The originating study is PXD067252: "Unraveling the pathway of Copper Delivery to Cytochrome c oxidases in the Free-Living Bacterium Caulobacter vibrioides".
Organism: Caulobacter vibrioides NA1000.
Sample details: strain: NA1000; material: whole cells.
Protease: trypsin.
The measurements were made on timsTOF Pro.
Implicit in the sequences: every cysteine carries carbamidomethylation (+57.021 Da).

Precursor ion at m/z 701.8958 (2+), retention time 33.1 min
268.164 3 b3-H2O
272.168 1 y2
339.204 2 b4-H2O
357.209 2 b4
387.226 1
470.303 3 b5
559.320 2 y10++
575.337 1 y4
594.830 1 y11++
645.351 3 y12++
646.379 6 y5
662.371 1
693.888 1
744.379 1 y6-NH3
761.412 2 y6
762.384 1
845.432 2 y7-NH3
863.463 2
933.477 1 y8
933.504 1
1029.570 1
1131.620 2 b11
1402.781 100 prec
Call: ITAALATDAFRPR
Confidence: 0.99
Not ruled out: none close
Mods: none; Theoretical neutral mass: 1401.7728 Da; Error: +3.0 ppm; Explained intensity: 94%; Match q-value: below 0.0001; Species: Caulobacter vibrioides; Observed mass: 1401.777 Da; Order not fixed by the main ion series: A6-T7, F10-R11, P12-R13